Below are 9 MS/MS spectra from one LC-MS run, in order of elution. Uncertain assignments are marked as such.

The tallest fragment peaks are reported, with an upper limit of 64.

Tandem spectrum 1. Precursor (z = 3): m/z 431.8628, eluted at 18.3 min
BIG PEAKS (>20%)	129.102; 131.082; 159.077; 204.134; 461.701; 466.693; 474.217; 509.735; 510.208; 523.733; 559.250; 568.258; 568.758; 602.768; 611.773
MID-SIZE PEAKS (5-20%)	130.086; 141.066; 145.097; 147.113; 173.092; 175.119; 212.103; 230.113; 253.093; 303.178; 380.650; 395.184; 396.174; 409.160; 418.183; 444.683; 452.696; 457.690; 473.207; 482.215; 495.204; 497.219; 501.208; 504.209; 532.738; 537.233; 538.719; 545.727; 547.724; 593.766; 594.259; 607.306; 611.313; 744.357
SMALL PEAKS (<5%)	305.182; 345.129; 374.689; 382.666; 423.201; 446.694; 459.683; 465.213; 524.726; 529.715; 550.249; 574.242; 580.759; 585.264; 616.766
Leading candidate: ASATAAVNPGPDGK, carrying a calcium ion in place of two protons (+37.947 Da) at an undetermined site
Confidence: fairly confident, 90%
Protein's organism: Bos taurus; Measured neutral mass: 1292.567 Da
Labelled peaks:
mz,ion
147.113,y(1) +K
204.134,y(2) +G
446.694,y(9)(2+)
482.215,y(10)(2+) +A
532.738,y(11)(2+) +T
568.258,y(12)(2+) +A
611.773,y(13)(2+) +S
159.077,b(2) +AS
230.113,b(3) +A
129.102,y(1)-H2O
130.086,y(1)-NH3
473.207,y(10)-H2O(2+)
523.733,y(11)-H2O(2+)
559.250,y(12)-H2O(2+)
602.768,y(13)-H2O(2+)
141.066,b(2)-H2O
212.103,b(3)-H2O
131.082,a(2)
568.758,y(12)(2+) M+1

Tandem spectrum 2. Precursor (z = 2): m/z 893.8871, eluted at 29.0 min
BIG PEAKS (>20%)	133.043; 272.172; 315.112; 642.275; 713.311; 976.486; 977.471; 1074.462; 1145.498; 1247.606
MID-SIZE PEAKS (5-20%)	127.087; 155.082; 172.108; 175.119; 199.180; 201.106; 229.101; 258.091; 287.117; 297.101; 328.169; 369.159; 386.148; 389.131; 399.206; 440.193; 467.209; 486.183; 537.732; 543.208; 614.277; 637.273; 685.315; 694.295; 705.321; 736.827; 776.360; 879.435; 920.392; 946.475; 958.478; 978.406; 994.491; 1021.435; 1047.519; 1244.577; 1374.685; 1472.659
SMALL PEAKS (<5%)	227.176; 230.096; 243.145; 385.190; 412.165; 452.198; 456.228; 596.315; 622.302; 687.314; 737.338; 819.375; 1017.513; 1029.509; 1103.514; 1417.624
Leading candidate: GPC(cam)PMVAPGPEGPST(ph)PR
Confidence: fairly confident, 90%
Close rivals: GPC(cam)PMVAPGPEGPS(ph)TPR (doubtful, 10%)
Same sequence; the site is what is uncertain.
Share of listed intensity explained: 76%; Protein's organism: Bos taurus; Measured neutral mass: 1785.760 Da
Labelled peaks (best match):
mz,ion
175.119,y(1) +R
272.172,y(2) +P
637.273,y(5) +PST(ph)
694.295,y(6) +G
920.392,y(8) +PE
1074.462,y(10) +PG
537.732,y(10)(2+)
1145.498,y(11) +A
1244.577,y(12) +V
1472.659,y(14) +PM
736.827,y(14)(2+)
155.082,b(2) +GP
315.112,b(3) +C(cam)
412.165,b(4) +P
543.208,b(5) +M
642.275,b(6) +V
713.311,b(7) +A
596.315,y(6)-H3PO4
879.435,y(9)-H3PO4
976.486,y(10)-H3PO4
1047.519,y(11)-H3PO4
614.277,y(12)-NH3(2+)
1374.685,y(14)-H3PO4
297.101,b(3)-H2O
1417.624,b(15)-H3PO4
127.087,a(2)
287.117,a(3)
685.315,a(7)
201.106,internal PM-CO
229.101,internal PM
230.096,internal PC(cam)-CO
258.091,internal PC(cam)
328.169,internal PMV
389.131,internal C(cam)PM
399.206,internal PMVA
486.183,internal PC(cam)PM
133.043,immonium C(cam)

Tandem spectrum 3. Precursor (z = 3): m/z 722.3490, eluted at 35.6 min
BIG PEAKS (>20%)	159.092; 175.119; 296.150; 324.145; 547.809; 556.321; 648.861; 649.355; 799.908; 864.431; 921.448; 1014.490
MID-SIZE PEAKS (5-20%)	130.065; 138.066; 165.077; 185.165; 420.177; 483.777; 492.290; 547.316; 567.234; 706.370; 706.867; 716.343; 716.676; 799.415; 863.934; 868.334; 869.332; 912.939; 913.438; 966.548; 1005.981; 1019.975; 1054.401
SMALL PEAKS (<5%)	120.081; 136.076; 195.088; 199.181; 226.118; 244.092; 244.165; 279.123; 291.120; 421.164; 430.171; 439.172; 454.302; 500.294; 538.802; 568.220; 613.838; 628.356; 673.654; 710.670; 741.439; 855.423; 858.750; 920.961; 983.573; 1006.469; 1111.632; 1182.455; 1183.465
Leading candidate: HWNEWDAN(deam)QPQLQSVRR
Confidence: confident, 99%
Share of listed intensity explained: 84%; Protein's organism: Bos taurus; Measured neutral mass: 2164.025 Da
Labelled peaks:
mz,ion
175.119,y(1) +R
983.573,y(8)
492.290,y(8)(2+)
1111.632,y(9) +Q
556.321,y(9)(2+)
613.838,y(10)(2+) +N(deam)
649.355,y(11)(2+) +A
706.867,y(12)(2+) +D
799.908,y(13)(2+) +W
864.431,y(14)(2+) +E
921.448,y(15)(2+) +N
1014.490,y(16)(2+) +W
324.145,b(2) +HW
567.234,b(4) +NE
868.334,b(6) +WD
1054.401,b(8) +AN(deam)
1182.455,b(9) +Q
500.294,y(4)-NH3
628.356,y(5)-NH3
741.439,y(6)-NH3
966.548,y(8)-NH3
483.777,y(8)-NH3(2+)
547.316,y(9)-H2O(2+)
547.809,y(9)-NH3(2+)
855.423,y(14)-H2O(2+)
912.939,y(15)-NH3(2+)
1005.981,y(16)-NH3(2+)
420.177,b(3)-H2O
421.164,b(3)-NH3
296.150,a(2)
716.343,prec-H2O(3+)
716.676,prec-NH3(3+)
226.118,internal QP
244.092,internal NE
430.171,internal WNE
159.092,immonium W
869.332,b(6) M+1
913.438,y(15)-NH3(2+) M+1
1183.465,b(9) M+1

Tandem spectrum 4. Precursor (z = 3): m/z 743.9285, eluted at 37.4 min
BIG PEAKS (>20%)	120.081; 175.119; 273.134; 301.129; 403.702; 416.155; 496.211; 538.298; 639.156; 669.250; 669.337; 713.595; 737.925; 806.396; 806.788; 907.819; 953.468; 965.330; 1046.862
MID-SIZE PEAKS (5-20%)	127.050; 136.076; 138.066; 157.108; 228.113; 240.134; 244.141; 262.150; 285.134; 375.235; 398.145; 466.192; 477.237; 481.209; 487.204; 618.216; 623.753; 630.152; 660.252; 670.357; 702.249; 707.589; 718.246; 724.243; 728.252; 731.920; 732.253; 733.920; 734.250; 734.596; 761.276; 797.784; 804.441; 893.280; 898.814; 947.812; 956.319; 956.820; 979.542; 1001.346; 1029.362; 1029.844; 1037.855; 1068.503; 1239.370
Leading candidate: HYDSDC(cam)DC(cam)ADFHMYLSR with a calcium ion in place of two protons (+37.947 Da); the site is not settled
Confidence: fairly confident, 90%
Protein's organism: Bos taurus; Measured neutral mass: 2228.764 Da
Labelled peaks:
mz,ion
175.119,y(1) +R
262.150,y(2) +S
375.235,y(3) +L
538.298,y(4) +Y
669.337,y(5) +M
806.396,y(6) +H
403.702,y(6)(2+)
953.468,y(7) +F
477.237,y(7)(2+)
806.788,y(12)(2+)
907.819,y(14)(2+) +SD
965.330,y(15)(2+) +D
1046.862,y(16)(2+) +Y
301.129,b(2) +HY
416.155,b(3) +D
618.216,b(5) +SD
893.280,b(7) +C(cam)D
639.156,b(10)(2+) +C(cam)AD(ca)
157.108,y(1)-H2O
244.141,y(2)-H2O
660.252,y(10)-H2O(2+)
797.784,y(12)-H2O(2+)
898.814,y(14)-H2O(2+)
956.319,y(15)-H2O(2+)
956.820,y(15)-NH3(2+)
1037.855,y(16)-H2O(2+)
398.145,b(3)-H2O
630.152,b(10)-H2O(2+)
273.134,a(2)
737.925,prec-H2O(3+)
285.134,internal FH
120.081,immonium F
136.076,immonium Y

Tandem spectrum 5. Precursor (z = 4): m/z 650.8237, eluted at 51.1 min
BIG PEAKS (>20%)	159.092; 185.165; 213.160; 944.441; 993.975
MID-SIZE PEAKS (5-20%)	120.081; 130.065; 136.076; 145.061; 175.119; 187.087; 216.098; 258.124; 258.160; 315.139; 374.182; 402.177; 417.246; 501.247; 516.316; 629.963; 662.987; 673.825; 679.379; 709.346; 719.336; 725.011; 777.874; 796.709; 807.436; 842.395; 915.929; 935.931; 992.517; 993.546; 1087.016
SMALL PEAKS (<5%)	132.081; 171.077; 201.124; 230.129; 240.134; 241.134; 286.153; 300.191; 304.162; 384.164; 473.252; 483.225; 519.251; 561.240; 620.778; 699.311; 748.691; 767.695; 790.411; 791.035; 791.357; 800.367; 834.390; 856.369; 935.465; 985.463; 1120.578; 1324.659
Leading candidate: unassigned
Measured neutral mass: 2599.266 Da

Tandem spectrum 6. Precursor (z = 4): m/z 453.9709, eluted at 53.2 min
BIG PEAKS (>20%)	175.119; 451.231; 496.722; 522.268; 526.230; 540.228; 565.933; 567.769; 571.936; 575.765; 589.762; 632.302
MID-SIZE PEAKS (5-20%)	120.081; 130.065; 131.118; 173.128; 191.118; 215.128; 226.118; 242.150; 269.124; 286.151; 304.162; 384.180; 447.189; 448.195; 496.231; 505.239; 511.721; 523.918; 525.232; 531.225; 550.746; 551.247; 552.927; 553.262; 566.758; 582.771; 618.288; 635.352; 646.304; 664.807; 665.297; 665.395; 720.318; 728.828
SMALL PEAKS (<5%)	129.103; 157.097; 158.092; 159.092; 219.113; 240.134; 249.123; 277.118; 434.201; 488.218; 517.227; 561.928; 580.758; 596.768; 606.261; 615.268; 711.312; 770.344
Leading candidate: VGSIQVESGPWLAFER plus a calcium ion in place of two protons (+37.947 Da), site not determined
Confidence: fairly confident, 90%
Protein's organism: Bos taurus; Measured neutral mass: 1811.854 Da
Labelled peaks:
mz,ion
175.119,y(1) +R
304.162,y(2) +E
451.231,y(3) +F
226.118,y(3)(2+)
522.268,y(4) +A
635.352,y(5) +L
615.268,y(10)(2+)
664.807,y(11)(2+) +V
728.828,y(12)(2+) +Q
157.097,b(2) +VG
158.092,y(1)-NH3
286.151,y(2)-H2O
434.201,y(3)-NH3
505.239,y(4)-NH3
606.261,y(10)-H2O(2+)
720.318,y(12)-NH3(2+)
129.103,a(2)
120.081,immonium F
159.092,immonium W

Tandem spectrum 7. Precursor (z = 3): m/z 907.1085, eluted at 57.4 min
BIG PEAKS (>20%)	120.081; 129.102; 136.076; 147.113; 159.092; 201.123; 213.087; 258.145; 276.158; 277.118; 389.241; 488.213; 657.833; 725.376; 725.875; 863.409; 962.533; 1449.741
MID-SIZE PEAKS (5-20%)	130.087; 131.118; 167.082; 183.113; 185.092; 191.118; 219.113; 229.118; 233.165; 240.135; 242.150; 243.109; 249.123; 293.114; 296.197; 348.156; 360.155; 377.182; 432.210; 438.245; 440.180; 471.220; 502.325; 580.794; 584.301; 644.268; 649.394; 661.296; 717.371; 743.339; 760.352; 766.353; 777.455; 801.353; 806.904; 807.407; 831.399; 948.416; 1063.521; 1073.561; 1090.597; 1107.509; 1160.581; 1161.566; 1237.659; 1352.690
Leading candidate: VENGAW(kyn)VAFEYPDFQGQQFILEK
Confidence: fairly confident, 90%
Share of listed intensity explained: 78%; Protein's organism: Bos taurus; Measured neutral mass: 2718.304 Da
Labelled peaks:
mz,ion
147.113,y(1) +K
276.158,y(2) +E
389.241,y(3) +L
502.325,y(4) +I
649.394,y(5) +F
777.455,y(6) +Q
962.533,y(8) +GQ
1090.597,y(9) +Q
1237.659,y(10) +F
1352.690,y(11) +D
1449.741,y(12) +P
725.376,y(12)(2+)
806.904,y(13)(2+) +Y
1160.581,y(19)(2+)
229.118,b(2) +VE
471.220,b(5) +NGA
661.296,b(6) +W(kyn)
831.399,b(8) +VA
1107.509,b(10) +FE
129.102,y(1)-H2O
130.087,y(1)-NH3
258.145,y(2)-H2O
1073.561,y(9)-NH3
644.268,b(6)-NH3
743.339,b(7)-NH3
201.123,a(2)
185.092,internal PD-CO
191.118,internal AF-CO
213.087,internal PD
219.113,internal AF
243.109,internal NGA
249.123,internal FE-CO
277.118,internal FE
293.114,internal EY
348.156,internal AFE
360.155,internal PDF
440.180,internal FEY
488.213,internal PDFQ
120.081,immonium F
136.076,immonium Y
159.092,immonium W
725.875,y(12)(2+) M+1
807.407,y(13)(2+) M+1

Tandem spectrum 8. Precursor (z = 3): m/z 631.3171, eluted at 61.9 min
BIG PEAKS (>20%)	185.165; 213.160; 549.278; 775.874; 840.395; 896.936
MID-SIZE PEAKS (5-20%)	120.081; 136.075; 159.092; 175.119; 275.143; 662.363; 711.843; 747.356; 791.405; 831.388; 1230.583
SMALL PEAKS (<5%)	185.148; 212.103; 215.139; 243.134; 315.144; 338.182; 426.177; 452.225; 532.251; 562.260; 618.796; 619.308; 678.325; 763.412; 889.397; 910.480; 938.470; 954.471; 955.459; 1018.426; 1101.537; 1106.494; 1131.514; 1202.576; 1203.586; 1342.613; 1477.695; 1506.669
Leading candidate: no peptide assigned
Measured neutral mass: 1890.929 Da

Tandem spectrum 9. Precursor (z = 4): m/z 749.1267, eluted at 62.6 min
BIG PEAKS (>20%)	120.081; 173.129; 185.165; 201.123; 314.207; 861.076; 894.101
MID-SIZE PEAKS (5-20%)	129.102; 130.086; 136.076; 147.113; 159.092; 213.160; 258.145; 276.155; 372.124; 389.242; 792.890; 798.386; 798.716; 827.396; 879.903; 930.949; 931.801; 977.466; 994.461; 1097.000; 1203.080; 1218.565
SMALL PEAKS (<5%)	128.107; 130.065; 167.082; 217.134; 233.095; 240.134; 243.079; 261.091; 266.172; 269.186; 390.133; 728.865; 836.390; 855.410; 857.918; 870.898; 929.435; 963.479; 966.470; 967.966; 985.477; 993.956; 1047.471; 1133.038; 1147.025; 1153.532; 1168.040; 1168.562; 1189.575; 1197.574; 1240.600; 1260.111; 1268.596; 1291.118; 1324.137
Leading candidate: unidentified
Measured neutral mass: 2992.478 Da

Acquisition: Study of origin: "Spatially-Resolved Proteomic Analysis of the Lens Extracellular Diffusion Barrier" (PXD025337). Sample organism: Bos taurus. The study characterises proteins that may form the extracellular diffusion barrier in the bovine lens. Three regions of the lens cortex, defined by dye penetration, were isolated by laser capture microdissection. Soluble and insoluble protein fractions from each region were compared by quantitative proteomics. Laser capture microdissection of three cortical regions; soluble and insoluble fractions prepared; reduction, alkylation, Lys-C/trypsin digestion; LC-MS/MS on Q Exactive Plus. Sample conditions: material: lens cortex (laser capture microdissected). The digest was prepared with trypsin. Setup: Q Exactive Plus, HCD.